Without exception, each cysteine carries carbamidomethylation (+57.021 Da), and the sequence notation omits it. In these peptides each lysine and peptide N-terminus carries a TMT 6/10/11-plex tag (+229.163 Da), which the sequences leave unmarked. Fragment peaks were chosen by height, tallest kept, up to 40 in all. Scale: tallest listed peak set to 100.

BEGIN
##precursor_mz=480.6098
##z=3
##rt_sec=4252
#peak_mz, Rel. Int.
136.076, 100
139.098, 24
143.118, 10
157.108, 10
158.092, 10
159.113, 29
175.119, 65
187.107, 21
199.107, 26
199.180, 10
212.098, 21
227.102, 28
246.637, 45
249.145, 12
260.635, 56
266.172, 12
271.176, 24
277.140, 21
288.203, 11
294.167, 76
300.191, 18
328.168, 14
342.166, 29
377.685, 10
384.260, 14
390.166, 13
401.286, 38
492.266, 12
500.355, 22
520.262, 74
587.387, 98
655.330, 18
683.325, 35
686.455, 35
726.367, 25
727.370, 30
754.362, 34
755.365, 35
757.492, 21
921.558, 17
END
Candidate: unidentified

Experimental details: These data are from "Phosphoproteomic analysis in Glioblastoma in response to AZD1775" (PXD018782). Organism(s): Homo sapiens. Sample details: strain: patient-derived xenograft line GBM84; material: glioblastoma xenograft tumour tissue; health: glioblastoma; method: TMT10plex labelling. Digest: trypsin. Fragmentation was done with HCD.